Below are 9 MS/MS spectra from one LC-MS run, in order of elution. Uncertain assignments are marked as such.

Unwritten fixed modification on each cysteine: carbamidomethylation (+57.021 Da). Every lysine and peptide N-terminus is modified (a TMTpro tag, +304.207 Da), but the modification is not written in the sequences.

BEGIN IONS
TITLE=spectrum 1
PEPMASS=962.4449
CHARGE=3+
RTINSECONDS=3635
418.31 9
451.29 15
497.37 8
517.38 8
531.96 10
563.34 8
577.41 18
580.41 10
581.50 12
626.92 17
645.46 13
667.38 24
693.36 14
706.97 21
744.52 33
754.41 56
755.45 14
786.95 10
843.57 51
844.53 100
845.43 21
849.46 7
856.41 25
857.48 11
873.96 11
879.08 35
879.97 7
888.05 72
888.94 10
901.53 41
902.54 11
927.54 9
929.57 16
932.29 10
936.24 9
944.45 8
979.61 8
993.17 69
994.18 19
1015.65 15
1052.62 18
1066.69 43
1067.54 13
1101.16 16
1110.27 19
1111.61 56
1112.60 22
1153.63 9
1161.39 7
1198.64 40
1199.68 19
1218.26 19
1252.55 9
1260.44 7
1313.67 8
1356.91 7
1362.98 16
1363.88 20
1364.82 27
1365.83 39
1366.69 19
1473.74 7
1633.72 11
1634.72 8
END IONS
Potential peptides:
* EAGMYHCVCCDSPLFSSEK | secure
Matched peaks:
- y1, 451.29
- b6^2+, 497.37
- y2-NH3, 563.34
- b7^2+, 577.41
- y2, 580.41
- b8^2+, 626.92
- y3, 667.38
- b4, 693.36
- b9^2+, 706.97
- y4, 754.41
- y4 isotope, 755.45
- b10^2+, 786.95
- b11^2+, 844.53
- b5, 856.41
- b5 isotope, 857.48
- b12-H2O^2+, 879.08
- b12^2+, 888.05
- y5, 901.53
- y5 isotope, 902.54
- b13-H2O^2+, 927.54
- b13^2+, 936.24
- b14^2+, 993.17
- y14^2+, 1015.65
- b15^2+, 1066.69
- b16-H2O^2+, 1101.16
- b16^2+, 1110.27
- y7, 1111.61
- y7 isotope, 1112.60
- y8, 1198.64
- y8 isotope, 1199.68
- b18^2+ or y18-NH3^2+, 1218.26
- b8, 1252.55
- y9, 1313.67
- y10, 1473.74
- y11, 1633.72
- y11 isotope, 1634.72

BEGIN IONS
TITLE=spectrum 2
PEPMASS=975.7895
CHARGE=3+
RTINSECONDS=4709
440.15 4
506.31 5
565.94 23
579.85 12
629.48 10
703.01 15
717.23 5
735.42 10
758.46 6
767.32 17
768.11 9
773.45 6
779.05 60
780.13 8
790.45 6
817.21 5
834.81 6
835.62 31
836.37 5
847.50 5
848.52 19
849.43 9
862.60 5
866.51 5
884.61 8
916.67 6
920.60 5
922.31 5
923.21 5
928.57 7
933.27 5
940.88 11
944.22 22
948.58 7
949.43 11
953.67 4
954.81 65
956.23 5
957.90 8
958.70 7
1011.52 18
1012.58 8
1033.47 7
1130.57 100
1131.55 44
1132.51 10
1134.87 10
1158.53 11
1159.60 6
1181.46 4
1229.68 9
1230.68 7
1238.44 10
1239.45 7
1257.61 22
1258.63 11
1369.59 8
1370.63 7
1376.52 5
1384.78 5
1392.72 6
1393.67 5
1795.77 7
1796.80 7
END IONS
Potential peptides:
* DNSNLYM(ox)VM(ox)EYVPGGEMFSHLR | secure
Matched peaks:
- a2, 506.31
- y10^2+, 565.94
- b7^2+, 579.85
- b8^2+, 629.48
- b9^2+, 703.01
- b4, 735.42
- b10^2+, 767.32
- y6-NH3, 773.45
- y6, 790.45
- y14^2+, 834.81
- b5, 848.52
- b5 isotope, 849.43
- y15^2+, 884.61
- y16^2+, 957.90
- b6, 1011.52
- b6 isotope, 1012.58
- y9, 1033.47
- y10, 1130.57
- y10 isotope, 1131.55
- b7, 1158.53
- b7 isotope, 1159.60
- y11, 1229.68
- y11 isotope, 1230.68
- b8, 1257.61
- b8 isotope, 1258.63
- y12, 1392.72
- y12 isotope, 1393.67
- b12, 1795.77
- b12 isotope, 1796.80

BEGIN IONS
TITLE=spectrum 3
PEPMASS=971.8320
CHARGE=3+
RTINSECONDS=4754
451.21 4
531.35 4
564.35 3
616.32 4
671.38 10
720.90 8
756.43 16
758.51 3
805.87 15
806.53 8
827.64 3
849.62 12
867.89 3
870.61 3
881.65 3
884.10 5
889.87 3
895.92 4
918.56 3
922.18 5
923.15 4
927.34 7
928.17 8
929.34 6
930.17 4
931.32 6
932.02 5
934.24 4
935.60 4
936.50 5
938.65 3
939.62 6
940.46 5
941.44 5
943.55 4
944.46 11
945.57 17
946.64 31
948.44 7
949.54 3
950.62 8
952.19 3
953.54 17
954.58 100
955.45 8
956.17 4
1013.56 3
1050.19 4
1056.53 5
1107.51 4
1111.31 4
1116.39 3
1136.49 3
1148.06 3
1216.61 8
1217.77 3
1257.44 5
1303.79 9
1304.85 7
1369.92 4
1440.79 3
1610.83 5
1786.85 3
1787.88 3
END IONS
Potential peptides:
* GMYLTQEDVVAVSCSPNAANTILR | probable
Matched peaks:
- y5, 616.32
- b9^2+, 671.38
- b10^2+, 720.90
- b11^2+, 756.43
- y7, 758.51
- b12^2+, 805.87
- b13^2+, 849.62
- b5, 870.61
- y10, 1056.53
- y11, 1216.61
- y11 isotope, 1217.77
- y12, 1303.79
- y12 isotope, 1304.85
- b10, 1440.79
- b12, 1610.83
- y17, 1786.85
- y17 isotope, 1787.88

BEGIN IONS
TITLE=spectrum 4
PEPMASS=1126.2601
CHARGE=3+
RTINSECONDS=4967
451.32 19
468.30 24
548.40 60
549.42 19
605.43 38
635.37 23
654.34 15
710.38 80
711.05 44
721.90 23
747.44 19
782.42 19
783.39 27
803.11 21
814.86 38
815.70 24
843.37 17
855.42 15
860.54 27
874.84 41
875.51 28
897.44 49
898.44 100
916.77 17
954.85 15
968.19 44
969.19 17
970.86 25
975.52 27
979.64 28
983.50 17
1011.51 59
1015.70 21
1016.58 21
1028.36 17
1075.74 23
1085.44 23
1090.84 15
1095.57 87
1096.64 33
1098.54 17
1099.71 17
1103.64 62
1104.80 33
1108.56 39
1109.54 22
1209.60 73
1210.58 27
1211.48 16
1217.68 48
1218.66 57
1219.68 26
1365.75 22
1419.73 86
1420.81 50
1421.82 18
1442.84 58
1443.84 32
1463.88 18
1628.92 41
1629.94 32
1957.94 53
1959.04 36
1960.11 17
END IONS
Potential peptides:
* TEVLLDQPEIWGSGQPINPSM(ox)ESPK | secure
Matched peaks:
- y1, 451.32
- y2, 548.40
- y2 isotope, 549.42
- y8^2+, 605.43
- y3, 635.37
- y10^2+, 710.38
- b10^2+, 721.90
- b4, 747.44
- y12^2+, 803.11
- b12^2+, 843.37
- b5, 860.54
- y14^2+, 874.84
- y15^2+, 968.19
- b6, 975.52
- b15^2+, 979.64
- y16-H2O^2+, 1015.70
- b16^2+, 1028.36
- b17-H2O^2+, 1075.74
- y7, 1095.57
- y7 isotope, 1096.64
- b7, 1103.64
- b7 isotope, 1104.80
- y8, 1209.60
- y8 isotope, 1210.58
- y10, 1419.73
- y10 isotope, 1420.81
- b10, 1442.84
- b10 isotope, 1443.84
- b24^2+, 1463.88
- b11, 1628.92
- b11 isotope, 1629.94
- b15, 1957.94
- b15 isotope, 1959.04

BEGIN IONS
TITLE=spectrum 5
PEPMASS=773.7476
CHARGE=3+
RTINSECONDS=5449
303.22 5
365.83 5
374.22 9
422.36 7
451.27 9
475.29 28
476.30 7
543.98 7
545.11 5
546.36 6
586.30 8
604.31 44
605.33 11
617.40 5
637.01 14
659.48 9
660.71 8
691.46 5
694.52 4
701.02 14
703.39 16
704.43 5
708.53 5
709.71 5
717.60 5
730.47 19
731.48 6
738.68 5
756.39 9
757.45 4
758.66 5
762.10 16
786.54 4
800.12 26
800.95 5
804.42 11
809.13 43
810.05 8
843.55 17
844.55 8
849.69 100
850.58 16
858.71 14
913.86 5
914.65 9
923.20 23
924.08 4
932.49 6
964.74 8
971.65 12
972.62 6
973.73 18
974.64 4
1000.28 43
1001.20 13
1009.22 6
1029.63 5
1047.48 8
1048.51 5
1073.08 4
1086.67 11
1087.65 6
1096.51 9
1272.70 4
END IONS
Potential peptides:
* LQLALQDWDQTVETAQR | secure
Matched peaks:
- y2, 303.22
- y3, 374.22
- y4, 475.29
- y4 isotope, 476.30
- b2, 546.36
- y5-H2O, 586.30
- y5, 604.31
- y5 isotope, 605.33
- y10^2+, 617.40
- b8^2+, 637.01
- b3, 659.48
- b9^2+, 694.52
- y6, 703.39
- y6 isotope, 704.43
- b4, 730.47
- b4 isotope, 731.48
- b10^2+, 758.66
- b11-H2O^2+, 800.12
- y7, 804.42
- b11^2+, 809.13
- b5, 843.55
- b5 isotope, 844.55
- b12-H2O^2+, 849.69
- b12^2+, 858.71
- b13^2+, 923.20
- y8, 932.49
- b14-H2O^2+, 964.74
- b6, 971.65
- b6 isotope, 972.62
- b14^2+, 973.73
- b15-H2O^2+, 1000.28
- b15^2+, 1009.22
- y9, 1047.48
- y9 isotope, 1048.51
- b16^2+, 1073.08
- b7, 1086.67
- b7 isotope, 1087.65
- b8, 1272.70

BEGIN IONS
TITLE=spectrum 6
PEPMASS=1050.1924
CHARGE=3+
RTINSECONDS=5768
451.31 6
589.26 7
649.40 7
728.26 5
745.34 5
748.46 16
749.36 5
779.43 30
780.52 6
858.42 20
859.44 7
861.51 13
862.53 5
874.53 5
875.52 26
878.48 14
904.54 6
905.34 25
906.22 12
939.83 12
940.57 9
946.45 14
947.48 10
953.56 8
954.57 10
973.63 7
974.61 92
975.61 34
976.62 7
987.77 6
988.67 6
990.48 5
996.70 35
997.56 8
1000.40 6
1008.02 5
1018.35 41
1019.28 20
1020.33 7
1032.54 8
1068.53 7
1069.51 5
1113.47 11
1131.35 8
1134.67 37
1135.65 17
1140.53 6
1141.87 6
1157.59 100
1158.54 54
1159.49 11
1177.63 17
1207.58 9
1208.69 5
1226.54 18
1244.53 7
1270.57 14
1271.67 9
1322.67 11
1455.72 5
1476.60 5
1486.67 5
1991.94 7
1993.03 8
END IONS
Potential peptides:
* GTSVVLICPQDGM(ox)EAIPNPFIQQQDA | probable
Matched peaks:
- y5, 589.26
- b4, 649.40
- b5, 748.46
- b5 isotope, 749.36
- b6, 861.51
- b6 isotope, 862.53
- b14^2+, 904.54
- b15^2+, 939.83
- y8, 946.45
- y8 isotope, 947.48
- b7, 974.61
- b7 isotope, 975.61
- b16^2+, 996.70
- b8, 1134.67
- b8 isotope, 1135.65
- y10-NH3, 1140.53
- y10, 1157.59
- y10 isotope, 1158.54
- y11, 1270.57
- y11 isotope, 1271.67
- b16, 1991.94
- b16 isotope, 1993.03

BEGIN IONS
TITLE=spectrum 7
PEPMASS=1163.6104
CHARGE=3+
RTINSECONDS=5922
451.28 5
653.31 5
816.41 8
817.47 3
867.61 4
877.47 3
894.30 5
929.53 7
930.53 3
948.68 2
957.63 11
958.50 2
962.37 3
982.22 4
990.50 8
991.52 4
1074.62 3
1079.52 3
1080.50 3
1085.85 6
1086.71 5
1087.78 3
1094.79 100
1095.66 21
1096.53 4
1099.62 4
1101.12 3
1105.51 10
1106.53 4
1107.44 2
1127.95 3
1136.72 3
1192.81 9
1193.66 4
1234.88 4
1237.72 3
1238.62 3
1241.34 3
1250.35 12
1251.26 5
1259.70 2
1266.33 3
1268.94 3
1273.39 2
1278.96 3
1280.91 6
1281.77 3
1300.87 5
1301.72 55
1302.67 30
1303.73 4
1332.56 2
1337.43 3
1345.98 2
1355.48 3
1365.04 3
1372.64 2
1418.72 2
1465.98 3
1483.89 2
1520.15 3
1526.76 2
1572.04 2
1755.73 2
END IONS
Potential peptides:
* AEWADIDPVPQNDGPNPVVQIIYSDK | probable
Matched peaks:
- y1, 451.28
- y3, 653.31
- y4, 816.41
- y4 isotope, 817.47
- y13^2+, 867.61
- b5, 877.47
- y5, 929.53
- y5 isotope, 930.53
- y15^2+, 982.22
- b6, 990.50
- b6 isotope, 991.52
- y17^2+, 1094.79
- b7, 1105.51
- b7 isotope, 1106.53
- y19^2+, 1192.81
- y20^2+, 1250.35
- b9, 1301.72
- b9 isotope, 1302.67
- b23^2+, 1418.72
- b11, 1526.76
- b13, 1755.73

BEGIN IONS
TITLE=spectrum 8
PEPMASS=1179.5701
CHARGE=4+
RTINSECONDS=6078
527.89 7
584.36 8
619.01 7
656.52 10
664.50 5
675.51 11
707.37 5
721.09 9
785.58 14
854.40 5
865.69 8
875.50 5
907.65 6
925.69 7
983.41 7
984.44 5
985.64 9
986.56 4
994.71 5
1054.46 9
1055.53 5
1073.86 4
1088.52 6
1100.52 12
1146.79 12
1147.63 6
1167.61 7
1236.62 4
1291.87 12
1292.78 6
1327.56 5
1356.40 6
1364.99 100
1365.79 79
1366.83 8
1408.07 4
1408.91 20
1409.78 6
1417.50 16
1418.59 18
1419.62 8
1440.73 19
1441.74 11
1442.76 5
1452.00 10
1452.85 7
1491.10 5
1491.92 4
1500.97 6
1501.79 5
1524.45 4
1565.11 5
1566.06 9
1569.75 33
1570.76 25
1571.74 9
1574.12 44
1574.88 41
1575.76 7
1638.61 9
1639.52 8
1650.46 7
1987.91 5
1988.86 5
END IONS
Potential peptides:
* ADDTFEALCIEPFSSPPELPDVMKPQDSGSSANEQAVQ | probable
Matched peaks:
- b8^2+, 584.36
- b4, 707.37
- b10^2+, 721.09
- b11^2+, 785.58
- b5, 854.40
- y15^2+, 925.69
- b6, 983.41
- b6 isotope, 984.44
- b7, 1054.46
- b7 isotope, 1055.53
- y19^2+, 1146.79
- b8, 1167.61
- b9, 1327.56
- y23^2+, 1364.99
- y24^2+, 1408.07
- y14, 1417.50
- b10, 1440.73
- b10 isotope, 1441.74
- y25^2+, 1452.00
- b11, 1569.75
- b11 isotope, 1570.76
- y27^2+, 1574.12
- y28^2+, 1638.61
- b15, 1987.91
- b15 isotope, 1988.86

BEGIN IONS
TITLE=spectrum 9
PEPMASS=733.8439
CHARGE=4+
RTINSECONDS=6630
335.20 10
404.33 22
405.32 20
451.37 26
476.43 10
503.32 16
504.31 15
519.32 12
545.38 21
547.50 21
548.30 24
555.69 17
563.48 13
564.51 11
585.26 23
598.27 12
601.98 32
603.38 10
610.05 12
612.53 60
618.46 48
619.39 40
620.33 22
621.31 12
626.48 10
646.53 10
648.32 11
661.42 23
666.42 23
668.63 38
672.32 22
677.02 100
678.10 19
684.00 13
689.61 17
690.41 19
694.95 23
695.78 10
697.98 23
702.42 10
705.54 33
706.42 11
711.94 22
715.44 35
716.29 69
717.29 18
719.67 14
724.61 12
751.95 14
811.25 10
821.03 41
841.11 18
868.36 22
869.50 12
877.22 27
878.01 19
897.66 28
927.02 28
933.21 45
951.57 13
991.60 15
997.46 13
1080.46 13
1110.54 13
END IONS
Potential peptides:
* ELHDM(ox)FVDMAMLVESQGEM(ox)IDR | favoured
* ELHDMFVDM(ox)AMLVESQGEM(ox)IDR | outside chance
* ELHDMFVDMAM(ox)LVESQGEM(ox)IDR | outside chance
Matched peaks (best match):
- y8^2+, 476.43
- a2, 519.32
- b6^2+ or b2, 547.50
- b3-H2O, 666.42
- b11^2+, 821.03
- b13^2+, 927.02
- y8, 951.57
- b14^2+, 991.60
- y9, 1080.46

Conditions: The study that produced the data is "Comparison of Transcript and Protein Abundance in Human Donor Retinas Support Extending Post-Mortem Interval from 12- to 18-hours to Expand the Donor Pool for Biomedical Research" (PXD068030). Species: Homo sapiens. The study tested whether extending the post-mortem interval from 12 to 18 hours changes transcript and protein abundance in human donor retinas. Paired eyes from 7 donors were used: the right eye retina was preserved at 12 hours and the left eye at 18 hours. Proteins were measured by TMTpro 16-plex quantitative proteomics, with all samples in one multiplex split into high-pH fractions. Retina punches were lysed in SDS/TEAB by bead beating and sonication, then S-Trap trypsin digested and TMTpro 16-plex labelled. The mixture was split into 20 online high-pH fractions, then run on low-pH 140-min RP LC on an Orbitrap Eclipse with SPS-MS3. Sample conditions: material: retina (macular punch inferior to fovea); mixed in multiplex: post-mortem interval 12 h and 18 h, 7 donors; fraction: high pH fraction 26% acetonitrile. The peptides result from digestion with trypsin. Instrument = Orbitrap Eclipse; fragmentation = CID. Expect fragment mass errors of up to 0.5 m/z.